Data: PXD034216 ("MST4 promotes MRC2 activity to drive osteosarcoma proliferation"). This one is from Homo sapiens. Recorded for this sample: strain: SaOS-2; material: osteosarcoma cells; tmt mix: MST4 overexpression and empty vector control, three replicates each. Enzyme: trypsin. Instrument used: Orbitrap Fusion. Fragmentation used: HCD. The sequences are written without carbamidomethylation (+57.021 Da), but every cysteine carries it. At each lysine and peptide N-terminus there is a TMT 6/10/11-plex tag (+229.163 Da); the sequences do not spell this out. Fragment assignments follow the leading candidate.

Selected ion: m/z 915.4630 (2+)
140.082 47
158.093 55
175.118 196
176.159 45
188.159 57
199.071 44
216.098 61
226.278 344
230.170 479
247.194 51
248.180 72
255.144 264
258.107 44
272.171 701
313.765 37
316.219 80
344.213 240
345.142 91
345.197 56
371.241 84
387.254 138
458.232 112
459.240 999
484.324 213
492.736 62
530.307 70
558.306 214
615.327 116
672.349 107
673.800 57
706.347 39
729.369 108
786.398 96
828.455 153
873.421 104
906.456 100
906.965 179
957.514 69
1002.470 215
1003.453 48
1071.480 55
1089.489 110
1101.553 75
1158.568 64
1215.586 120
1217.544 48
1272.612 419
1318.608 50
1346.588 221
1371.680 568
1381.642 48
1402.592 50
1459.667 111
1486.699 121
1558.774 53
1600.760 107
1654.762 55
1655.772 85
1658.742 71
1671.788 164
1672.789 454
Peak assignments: [(175.118, "y1"), (272.171, "y2"), (371.241, "y3"), (484.324, "y4"), (828.455, "y7"), (957.514, "y8"), (1101.553, "y10"), (1158.568, "y11"), (1215.586, "y12"), (1272.612, "y13"), (1371.680, "y14"), (1486.699, "y15"), (344.213, "b1"), (459.240, "b2"), (558.306, "b3"), (615.327, "b4"), (672.349, "b5"), (729.369, "b6"), (786.398, "b7"), (873.421, "b8"), (1002.470, "b9"), (1089.489, "b10"), (1217.544, "b11"), (1346.588, "b12"), (1459.667, "b13"), (1558.774, "b14"), (158.093, "y1-NH3"), (255.144, "y2-NH3"), (1071.480, "b10-H2O"), (316.219, "a1"), (530.307, "a3"), (1318.608, "a12"), (906.456, "p-H2O 2+"), (906.965, "p-NH3 2+"), (216.098, "internal SQ"), (258.107, "internal QE"), (345.142, "internal ESQ"), (230.170, "whole tag")]
Proposed peptides:
* NDVGGGGSESQELVPR, probability 99%
Chemical formula: C72[13C]4H125N22[15N]O29
Mass error: -0.2 ppm
Explained intensity: 76%
Taxon: Homo sapiens